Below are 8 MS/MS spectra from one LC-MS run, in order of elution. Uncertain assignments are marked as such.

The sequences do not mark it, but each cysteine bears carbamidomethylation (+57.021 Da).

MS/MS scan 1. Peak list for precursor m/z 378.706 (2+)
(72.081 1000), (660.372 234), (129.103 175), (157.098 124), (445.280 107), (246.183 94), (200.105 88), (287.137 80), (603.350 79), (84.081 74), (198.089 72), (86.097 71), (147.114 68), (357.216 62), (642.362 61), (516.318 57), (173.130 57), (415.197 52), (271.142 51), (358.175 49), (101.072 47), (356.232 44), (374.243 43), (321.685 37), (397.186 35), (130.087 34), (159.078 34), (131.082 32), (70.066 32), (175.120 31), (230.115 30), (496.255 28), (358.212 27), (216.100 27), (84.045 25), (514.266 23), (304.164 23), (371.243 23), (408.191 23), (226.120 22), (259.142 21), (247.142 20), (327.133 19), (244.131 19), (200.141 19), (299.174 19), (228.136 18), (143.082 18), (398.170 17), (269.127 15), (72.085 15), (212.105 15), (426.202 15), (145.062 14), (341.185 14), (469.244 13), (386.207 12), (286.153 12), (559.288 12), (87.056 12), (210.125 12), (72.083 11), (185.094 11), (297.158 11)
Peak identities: 147.114: y1+ +K; 469.244: y4+ +HAN; 496.255: b5+; 129.103: y1-H2O+; 130.087: y1-NH3+; 244.131: y2-NH3+; 173.130: a2+; 84.081: imm(K-NH3); 86.097: imm(L/I); 87.056: imm(N)
Leading candidate: SLSHANK - 0.90
Chemical formula: C31H53N11O11
Explained intensity: 15%
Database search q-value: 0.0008
Taxon: Saccharomyces cerevisiae
Residues the ladder does not order: S1-S3, H4-A5

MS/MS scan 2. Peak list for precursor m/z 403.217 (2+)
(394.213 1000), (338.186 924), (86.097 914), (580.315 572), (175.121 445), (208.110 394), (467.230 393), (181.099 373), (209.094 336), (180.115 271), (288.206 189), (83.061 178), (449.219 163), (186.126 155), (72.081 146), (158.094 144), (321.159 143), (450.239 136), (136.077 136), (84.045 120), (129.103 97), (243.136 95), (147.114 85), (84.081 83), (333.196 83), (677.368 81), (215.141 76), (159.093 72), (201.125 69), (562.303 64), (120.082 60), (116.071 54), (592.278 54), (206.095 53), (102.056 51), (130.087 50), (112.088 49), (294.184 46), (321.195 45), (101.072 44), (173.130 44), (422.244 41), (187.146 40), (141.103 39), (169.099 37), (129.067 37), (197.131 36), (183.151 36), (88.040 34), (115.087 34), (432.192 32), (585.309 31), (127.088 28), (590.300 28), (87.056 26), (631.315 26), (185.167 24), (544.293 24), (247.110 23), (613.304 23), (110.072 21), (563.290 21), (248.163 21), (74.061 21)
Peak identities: 175.121: y1+ +R; 631.315: b6+; 158.094: y1-NH3+; 613.304: b6-H2O+; 201.125: a2+; 394.213: prec-H2O++; 86.097: imm(L/I); 88.040: imm(D); 112.088: imm(R-NH3); 136.077: imm(Y)
Leading candidate: IDPYAAR - 0.40

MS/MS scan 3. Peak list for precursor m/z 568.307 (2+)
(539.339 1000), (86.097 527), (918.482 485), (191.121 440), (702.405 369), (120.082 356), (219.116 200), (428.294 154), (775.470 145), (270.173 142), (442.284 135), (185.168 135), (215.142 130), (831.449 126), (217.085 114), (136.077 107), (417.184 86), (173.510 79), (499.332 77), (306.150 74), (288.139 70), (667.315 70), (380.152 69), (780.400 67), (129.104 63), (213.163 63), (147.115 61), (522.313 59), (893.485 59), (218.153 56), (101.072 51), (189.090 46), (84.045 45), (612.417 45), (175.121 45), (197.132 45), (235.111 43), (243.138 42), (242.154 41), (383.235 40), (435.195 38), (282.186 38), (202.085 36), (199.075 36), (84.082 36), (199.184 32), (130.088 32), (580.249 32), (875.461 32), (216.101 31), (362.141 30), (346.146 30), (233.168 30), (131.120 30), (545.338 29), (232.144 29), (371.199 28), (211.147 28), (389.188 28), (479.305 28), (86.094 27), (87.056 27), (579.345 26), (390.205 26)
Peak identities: 147.115: y1+ +K; 390.205: y4+ +GGE; 667.315: y6+ +NY; 780.400: y7+ +L; 893.485: y8+ +L; 243.138: b2+ +EI; 129.104: y1-H2O+; 130.088: y1-NH3+; 215.142: a2+; 84.045: imm(E-H2O); 84.082: imm(K-NH3); 86.097: imm(L/I); 87.056: imm(N); 136.077: imm(Y)
Leading candidate: EILLNYGGEK - 0.98
Chemical formula: C51H82N12O17
Explained intensity: 19%
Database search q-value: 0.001
Taxon: Saccharomyces cerevisiae
Residues the ladder does not order: E1-I2, N5-Y6, G7-E9

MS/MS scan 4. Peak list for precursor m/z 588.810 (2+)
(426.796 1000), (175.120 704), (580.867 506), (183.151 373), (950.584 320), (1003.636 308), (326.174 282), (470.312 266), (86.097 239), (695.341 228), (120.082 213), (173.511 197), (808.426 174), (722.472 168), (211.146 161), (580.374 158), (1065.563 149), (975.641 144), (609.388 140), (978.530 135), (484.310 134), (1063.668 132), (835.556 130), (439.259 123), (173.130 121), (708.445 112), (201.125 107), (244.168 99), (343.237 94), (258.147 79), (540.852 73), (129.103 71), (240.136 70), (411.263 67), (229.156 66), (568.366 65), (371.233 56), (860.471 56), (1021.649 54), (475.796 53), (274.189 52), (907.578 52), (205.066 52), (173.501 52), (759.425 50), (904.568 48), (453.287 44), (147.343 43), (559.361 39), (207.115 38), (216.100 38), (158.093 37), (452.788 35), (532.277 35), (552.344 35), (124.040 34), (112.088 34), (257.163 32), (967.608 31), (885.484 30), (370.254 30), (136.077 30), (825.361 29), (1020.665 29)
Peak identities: 175.120: y1+ +R; 201.125: b2+ +SL; 158.093: y1-NH3+; 173.130: a2+; 86.097: imm(L/I); 112.088: imm(R-NH3)
Leading candidate: SLTENVLNMR - 0.60

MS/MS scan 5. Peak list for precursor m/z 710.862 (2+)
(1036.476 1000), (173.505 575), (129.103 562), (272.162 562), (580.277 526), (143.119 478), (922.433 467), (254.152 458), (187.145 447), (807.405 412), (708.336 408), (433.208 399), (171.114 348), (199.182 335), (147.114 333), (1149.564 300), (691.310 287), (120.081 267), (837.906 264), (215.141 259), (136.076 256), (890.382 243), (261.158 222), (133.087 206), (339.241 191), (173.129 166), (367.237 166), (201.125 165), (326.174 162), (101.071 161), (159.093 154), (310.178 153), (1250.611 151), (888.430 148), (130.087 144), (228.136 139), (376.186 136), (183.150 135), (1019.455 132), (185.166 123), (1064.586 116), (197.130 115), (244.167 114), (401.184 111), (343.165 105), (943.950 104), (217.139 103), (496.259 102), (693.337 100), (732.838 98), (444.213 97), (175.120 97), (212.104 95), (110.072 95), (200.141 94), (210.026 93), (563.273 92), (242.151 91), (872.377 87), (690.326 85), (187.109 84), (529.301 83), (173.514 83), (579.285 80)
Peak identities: 147.114: y1+ +K; 261.158: y3+ +GG; 376.186: y4+ +D; 433.208: y5+ +G; 580.277: y6+ +F; 708.336: y7+ +Q; 807.405: y8+ +V; 922.433: y9+ +D; 1036.476: y10+ +N; 1149.564: y11+ +L; 1250.611: y12+ +T; 171.114: b2+ +GL; 272.162: b3+ +T; 129.103: y1-H2O+; 130.087: y1-NH3+; 187.109: y2-NH3+; 690.326: y7-H2O+; 691.310: y7-NH3+; 1019.455: y10-NH3+; 254.152: b3-H2O+; 367.237: b4-H2O+; 143.119: a2+; 244.167: a3+; 187.145: int. LT-CO; 197.130: int. LT-H2O; 200.141: int. LN-CO; 215.141: int. LT; 228.136: int. LN; 343.165: int. LND; 444.213: int. TLND; 101.071: imm(Q); 120.081: imm(F)
Leading candidate: GLTLNDVQFGDGGK - 0.99
Chemical formula: C61H97N17O22
Explained intensity: 66%
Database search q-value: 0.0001
Taxon: Saccharomyces cerevisiae
Residues the ladder does not order: G1-L2

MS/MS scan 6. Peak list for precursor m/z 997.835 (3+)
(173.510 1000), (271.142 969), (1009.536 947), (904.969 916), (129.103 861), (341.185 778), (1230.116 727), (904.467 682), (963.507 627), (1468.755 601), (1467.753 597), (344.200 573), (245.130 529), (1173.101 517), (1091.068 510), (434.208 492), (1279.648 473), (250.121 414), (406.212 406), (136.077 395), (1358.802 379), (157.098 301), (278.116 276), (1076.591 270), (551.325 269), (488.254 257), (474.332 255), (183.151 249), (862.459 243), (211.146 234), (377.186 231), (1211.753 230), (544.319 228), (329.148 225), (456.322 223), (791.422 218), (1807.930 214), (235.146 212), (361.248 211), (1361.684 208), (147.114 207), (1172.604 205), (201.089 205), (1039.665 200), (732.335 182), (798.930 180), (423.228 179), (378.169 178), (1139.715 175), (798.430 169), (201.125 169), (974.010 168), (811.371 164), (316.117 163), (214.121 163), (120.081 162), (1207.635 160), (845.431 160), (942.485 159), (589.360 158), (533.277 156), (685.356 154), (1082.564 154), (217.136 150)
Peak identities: 147.114: y1+ +K; 361.248: y3+ +TI; 474.332: y4+ +L; 589.360: y5+ +D; 791.422: y7+ +SD; 862.459: y8+ +A; 963.507: y9+ +T; 1076.591: y10+ +I; 1207.635: y11+ +M; 1467.753: y13+ +PY; 798.430: y14++ +K; 1807.930: y16+ +PD; 904.467: y16++; 1009.536: y18++ +PL; 1091.068: y19++ +Y; 1172.604: y20++ +Y; 1230.116: y21++ +D; 1279.648: y22++ +V; 157.098: b2+ +GV; 271.142: b3+ +N; 434.208: b4+ +Y; 533.277: b5+ +V; 811.371: b7+ +DY; 456.322: y4-H2O+; 845.431: y8-NH3+; 1082.564: y19-NH3++; 129.103: a2+; 406.212: a4+; 183.151: int. PL-CO; 211.146: int. PL; 214.121: int. VN; 250.121: int. NY-CO; 278.116: int. NY; 341.185: int. PDK; 377.186: int. VNY; 378.169: int. YVD; 423.228: int. PLPD; 551.325: int. PLPDK; 136.077: imm(Y); 798.930: y14++ isotope; 904.969: y16++ isotope; 1173.101: y20++ isotope; 1468.755: y13+ isotope
Leading candidate: GVNYVDYYPLPDKPYMITASDDLTIK - 0.99
Chemical formula: C138H207N29O43S
Explained intensity: 74%
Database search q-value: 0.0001
Taxon: Saccharomyces cerevisiae
Residues the ladder does not order: G1-V2, P9-L10, P11-D12, P14-Y15, S20-D21, T24-I25

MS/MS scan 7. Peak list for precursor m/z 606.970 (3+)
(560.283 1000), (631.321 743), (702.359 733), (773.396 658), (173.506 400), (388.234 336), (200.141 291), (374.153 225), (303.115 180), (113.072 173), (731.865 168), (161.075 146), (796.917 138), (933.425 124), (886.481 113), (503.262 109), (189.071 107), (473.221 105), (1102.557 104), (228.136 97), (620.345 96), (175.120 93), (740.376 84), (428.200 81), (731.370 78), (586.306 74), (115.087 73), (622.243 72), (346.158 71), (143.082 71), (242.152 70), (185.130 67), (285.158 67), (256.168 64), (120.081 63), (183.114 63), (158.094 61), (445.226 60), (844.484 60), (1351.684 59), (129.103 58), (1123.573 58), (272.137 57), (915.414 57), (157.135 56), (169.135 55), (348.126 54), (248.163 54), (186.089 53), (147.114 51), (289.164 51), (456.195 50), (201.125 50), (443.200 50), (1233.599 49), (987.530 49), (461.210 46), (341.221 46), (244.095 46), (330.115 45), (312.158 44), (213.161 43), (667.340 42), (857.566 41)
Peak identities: 175.120: y1+ +R; 289.164: y2+ +N; 388.234: y3+ +V; 503.262: y4+ +D; 560.283: y5+ +G; 631.321: y6+ +A; 702.359: y7+ +A; 773.396: y8+ +A; 886.481: y9+ +L; 987.530: y10+ +T; 1102.557: y11+ +D; 1233.599: y12+ +M; 189.071: b2+ +GM; 303.115: b3+ +N; 374.153: b4+ +A; 473.221: b5+ +V; 586.306: b6+ +L; 933.425: b9+ +MDT; 158.094: y1-NH3+; 272.137: y2-NH3+; 456.195: b5-NH3+; 915.414: b9-H2O+; 161.075: a2+; 346.158: a4+; 445.226: a5+; 115.087: int. AA-CO; 143.082: int. AA; 157.135: int. LA-CO; 185.130: int. LA; 186.089: int. NA; 213.161: int. VL; 244.095: int. AGD; 256.168: int. LAA; 285.158: int. NAV; 330.115: int. MDT-H2O; 348.126: int. MDT; 461.210: int. LMDT
Leading candidate: GMNAVLMDTLAAAGDVNR - 0.99
Chemical formula: C74H127N23O26S2
Explained intensity: 70%
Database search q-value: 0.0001
Taxon: Saccharomyces cerevisiae
Residues the ladder does not order: G1-M2

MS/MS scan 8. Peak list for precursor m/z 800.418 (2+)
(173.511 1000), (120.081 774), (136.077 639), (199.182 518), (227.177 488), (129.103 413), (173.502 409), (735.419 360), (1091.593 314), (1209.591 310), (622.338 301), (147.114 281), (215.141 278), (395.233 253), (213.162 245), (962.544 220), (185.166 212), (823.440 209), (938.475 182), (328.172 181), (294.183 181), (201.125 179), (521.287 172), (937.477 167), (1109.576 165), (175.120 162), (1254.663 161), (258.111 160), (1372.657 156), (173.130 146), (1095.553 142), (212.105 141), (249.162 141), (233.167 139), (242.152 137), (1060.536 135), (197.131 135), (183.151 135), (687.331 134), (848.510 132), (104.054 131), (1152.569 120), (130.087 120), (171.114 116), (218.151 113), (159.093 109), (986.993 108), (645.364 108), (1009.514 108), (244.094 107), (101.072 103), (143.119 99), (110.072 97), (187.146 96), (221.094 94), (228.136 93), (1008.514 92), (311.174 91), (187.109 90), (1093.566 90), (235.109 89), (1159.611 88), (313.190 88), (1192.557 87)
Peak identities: 175.120: y1+ +R; 521.287: y5+; 622.338: y6+ +T; 735.419: y7+ +L; 848.510: y8+ +L; 962.544: y9+ +N; 1091.593: y10+ +E; 1254.663: y11+ +Y; 215.141: b2+ +LT; 197.131: b2-H2O+; 328.172: b3-H2O+; 187.146: a2+; 104.054: imm(M); 120.081: imm(F); 136.077: imm(Y)
Leading candidate: LTMYENLLTGAFAR - 0.99
Chemical formula: C72H114N18O21S
Explained intensity: 31%
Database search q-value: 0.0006
Taxon: Saccharomyces cerevisiae
Residues the ladder does not order: L1-T2, G10-A13

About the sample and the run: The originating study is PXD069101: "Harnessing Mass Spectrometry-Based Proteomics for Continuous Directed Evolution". Species of origin: Saccharomyces cerevisiae. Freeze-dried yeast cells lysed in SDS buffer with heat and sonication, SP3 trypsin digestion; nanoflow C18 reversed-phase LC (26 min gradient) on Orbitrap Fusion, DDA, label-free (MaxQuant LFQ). Sample details: method: nano C18 LC, Orbitrap Fusion DDA, label-free. The proteins underwent trypsin digestion. Note that fragmentation was by HCD.